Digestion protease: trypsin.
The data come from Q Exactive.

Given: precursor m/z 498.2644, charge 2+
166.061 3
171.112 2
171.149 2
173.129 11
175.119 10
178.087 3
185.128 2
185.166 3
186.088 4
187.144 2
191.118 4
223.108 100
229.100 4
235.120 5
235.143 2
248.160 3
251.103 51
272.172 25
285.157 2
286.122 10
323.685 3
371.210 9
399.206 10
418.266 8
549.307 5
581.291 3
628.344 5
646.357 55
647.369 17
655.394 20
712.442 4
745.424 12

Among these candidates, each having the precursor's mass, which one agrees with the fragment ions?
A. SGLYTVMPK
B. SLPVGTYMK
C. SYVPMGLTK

SYVPMGLTK, choice C. Matches among the b and y ions: 0 for A, 0 for B and 7 for C.

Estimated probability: 99%
Matched peaks: 171.112 (int GL) | 223.108 (a(2)) | 229.100 (int PM) | 248.160 (y(2)) | 251.103 (b(2)) | 286.122 (int PMG) | 323.685 (y(6)^2) | 399.206 (int PMGL) | 418.266 (y(4)) | 549.307 (y(5)) | 628.344 (y(6)-18) | 646.357 (y(6)) | 745.424 (y(7))